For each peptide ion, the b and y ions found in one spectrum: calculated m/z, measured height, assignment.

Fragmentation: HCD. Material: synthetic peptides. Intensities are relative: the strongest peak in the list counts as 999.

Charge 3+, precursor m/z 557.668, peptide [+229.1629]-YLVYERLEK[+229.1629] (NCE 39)
376.2757 696 y1
387.7554 605 y4(2+)
393.2336 515 b1
452.2767 30 y5(2+)
505.3183 757 y2
506.3176 908 b2
527.3002 363 b6(2+)
533.8083 121 y6(2+)
583.3425 182 y7(2+)
583.8422 121 b7(2+)
605.3860 999 b3
618.4024 636 y3
639.8846 424 y8(2+)
648.3635 182 b8(2+)
768.4493 333 b4
897.4919 182 b5
1066.6094 30 y6

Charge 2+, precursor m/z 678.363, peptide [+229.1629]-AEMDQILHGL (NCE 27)
326.1823 928 y3
430.2499 24 b2
439.2664 166 y4
584.3051 999 b8(2+)
612.8159 452 b9(2+)
676.3173 166 b4
680.4090 71 y6
804.3759 166 b5
917.4600 262 b6
1030.5441 500 b7

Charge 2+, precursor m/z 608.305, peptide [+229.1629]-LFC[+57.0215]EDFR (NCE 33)
175.1190 70 y1
322.1874 999 y2
343.2543 90 b1
437.2143 20 y3
490.3227 50 b2
650.3533 30 b3
726.2875 10 y5
779.3959 30 b4
873.3560 30 y6
894.4229 380 b5
1041.4913 10 b6

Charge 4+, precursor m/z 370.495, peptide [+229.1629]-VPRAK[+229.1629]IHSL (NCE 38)
110.0706 999 immonium H
132.1019 230 y1
219.1339 130 y2
291.6999 90 b3(2+)
327.2184 20 b4(2+)
329.2386 370 b1
337.5674 350 b5(3+)
356.1928 10 y3
375.2621 310 b6(3+)
420.9483 150 b7(3+)
449.9590 20 b8(3+)
505.8474 50 b5(2+)
562.3894 70 b6(2+)
575.8665 20 y8(2+)
653.4296 20 b4

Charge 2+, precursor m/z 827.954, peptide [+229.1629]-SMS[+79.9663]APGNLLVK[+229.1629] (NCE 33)
317.2022 310 b1
376.2757 999 y1
448.2427 370 b2
475.3441 400 y2
588.4282 210 y3
615.2411 60 b3
686.2782 90 b4
701.5123 100 y4
815.5552 50 y5
872.5767 80 y6
969.6295 849 y7
1040.6665 420 y8
1180.5635 40 b9
1279.6318 40 b10

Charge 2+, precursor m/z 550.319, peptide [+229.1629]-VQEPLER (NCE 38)
175.1190 829 y1
304.1616 50 y2
329.2386 290 b1
457.2972 310 b2
514.2984 709 y4
586.3398 999 b3
643.3409 60 y5
683.3926 90 b4
771.3995 240 y6
796.4766 240 b5
925.5192 220 b6

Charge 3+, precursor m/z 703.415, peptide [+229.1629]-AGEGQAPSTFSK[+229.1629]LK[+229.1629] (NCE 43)
120.0811 140 immonium F
301.2073 470 b1
358.2288 290 b2
376.2757 669 y1
423.8125 40 y3(2+)
467.3285 90 y4(2+)
487.2714 579 b3
489.3598 390 y2
540.8627 50 y5(2+)
544.2928 410 b4
591.3865 40 y6(2+)
634.9026 30 y7(2+)
672.3514 999 b5
683.4290 210 y8(2+)
718.9475 60 y9(2+)
743.3885 549 b6
810.4433 30 b12(2+)
811.4875 20 y11(2+)
846.6177 70 y3
904.5195 20 y13(2+)
927.4733 60 b8
933.6497 110 y4
1028.5210 30 b9
1080.7181 60 y5
1181.7659 20 y6
1268.7979 40 y7
1365.8506 80 y8

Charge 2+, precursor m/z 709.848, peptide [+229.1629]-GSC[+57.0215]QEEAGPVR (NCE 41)
175.1190 999 y1
287.1917 190 b1
374.2237 200 b2
428.2616 130 y4
499.2987 669 y5
534.2543 340 b3
628.3413 240 y6
662.3129 290 b4
791.3555 460 b5
885.4424 150 y8
920.3981 619 b6
991.4352 250 b7
1048.4567 500 b8
1132.5051 150 y10

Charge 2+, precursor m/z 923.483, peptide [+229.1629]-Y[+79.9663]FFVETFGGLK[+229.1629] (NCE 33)
376.2757 999 y1
473.1999 460 b1
489.3598 170 y2
546.3813 240 y3
603.4027 539 y4
620.2683 320 b2
687.3870 60 y10(2+)
750.4711 330 y5
767.3367 490 b3
851.5188 460 y6
866.4051 450 b4
980.5614 579 y7
995.4477 490 b5
1096.4954 120 b6
1226.6982 170 y9
1243.5638 90 b7
1300.5852 90 b8
1357.6067 100 b9
1373.7666 230 y10
1470.6908 110 b10

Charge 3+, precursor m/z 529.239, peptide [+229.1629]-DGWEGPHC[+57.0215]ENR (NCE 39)
175.1190 190 y1
289.1619 250 y2
345.1971 160 b1
358.1507 629 y5(2+)
402.2186 240 b2
406.6770 340 y6(2+)
418.2045 180 y3
435.1878 410 y7(2+)
499.7091 30 y8(2+)
504.7405 140 b7(2+)
578.2351 999 y4
584.7558 50 b8(2+)
588.2979 669 b3
592.7487 20 y9(2+)
621.2595 80 y10(2+)
649.2771 70 b9(2+)
706.2985 40 b10(2+)
715.2940 539 y5
717.3405 420 b4
774.3620 699 b5
812.3468 160 y6
869.3683 210 y7
998.4108 50 y8

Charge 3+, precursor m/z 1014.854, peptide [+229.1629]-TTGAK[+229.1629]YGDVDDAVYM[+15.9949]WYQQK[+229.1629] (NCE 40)
331.2179 80 b1
376.2757 310 y1
432.2656 50 b2
459.2946 60 b5(2+)
489.2870 40 b3
504.3343 260 y2
540.8263 40 b6(2+)
560.3242 60 b4
569.3370 30 b7(2+)
626.8505 509 b8(2+)
632.3929 220 y3
676.3847 40 b9(2+)
733.8982 220 b10(2+)
791.4117 999 b11(2+)
795.4562 270 y4
826.9302 480 b12(2+)
876.4644 220 b13(2+)
917.5820 50 b5
957.9961 90 b14(2+)
981.5355 160 y5
1031.5138 10 b15(2+)
1080.6454 30 b6
1137.6669 10 b7
1252.6937 80 b8
1291.6343 20 y7
1466.7892 30 b10
1581.8160 60 b11
1652.8531 30 b12